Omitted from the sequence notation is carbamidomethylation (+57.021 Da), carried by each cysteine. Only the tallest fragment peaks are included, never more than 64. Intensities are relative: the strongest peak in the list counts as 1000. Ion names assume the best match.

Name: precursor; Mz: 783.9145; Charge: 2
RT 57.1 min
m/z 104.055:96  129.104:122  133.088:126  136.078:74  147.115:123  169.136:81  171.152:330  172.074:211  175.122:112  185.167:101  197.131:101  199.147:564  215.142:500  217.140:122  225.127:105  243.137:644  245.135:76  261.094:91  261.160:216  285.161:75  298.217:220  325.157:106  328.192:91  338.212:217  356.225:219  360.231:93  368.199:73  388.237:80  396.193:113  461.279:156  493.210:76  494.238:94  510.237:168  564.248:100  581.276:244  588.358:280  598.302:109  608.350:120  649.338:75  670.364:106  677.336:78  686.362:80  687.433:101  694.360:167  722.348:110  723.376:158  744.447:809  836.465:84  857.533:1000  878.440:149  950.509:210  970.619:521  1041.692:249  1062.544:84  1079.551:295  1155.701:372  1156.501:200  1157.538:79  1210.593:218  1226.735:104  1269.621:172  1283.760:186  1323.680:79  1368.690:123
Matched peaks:
- 104.055: imm M
- 129.104: y1-H2O
- 147.115: y1
- 215.142: a2
- 225.127: b2-H2O
- 243.137: b2
- 261.160: y2
- 338.212: b3-H2O
- 356.225: b3
- 360.231: y3
- 461.279: y4
- 598.302: b5-H2O
- 608.350: y5
- 723.376: y6
- 836.465: y7
- 950.509: y8
- 1079.551: y9
- 1210.593: y10
- 1323.680: y11
Candidate sequences:
1. ELLMENLDFTVNK isolated at M+1 | 90%
Theoretical neutral mass: 1564.7807 Da; Observed mass: 1565.814 Da (M+1 peak); Residues whose order the peaks leave open: E1-L2
Another precursor seems to contribute: GNLGANAILGVSIAAAR (2+), giving b2 172.074, y1 175.122, b3 285.161, y4 388.237, y6 588.358, y8 744.447, y9 857.533, y10 970.619, y12 1155.701, y13 1226.735, y14 1283.760

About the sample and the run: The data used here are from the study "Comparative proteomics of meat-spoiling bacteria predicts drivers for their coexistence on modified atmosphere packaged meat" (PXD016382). Sample details: material: bacterial cells; medium: meat simulation medium; time: exponential growth phase. Proteolytic enzyme: trypsin. Recorded with HCD fragmentation (instrument: Q Exactive HF-X).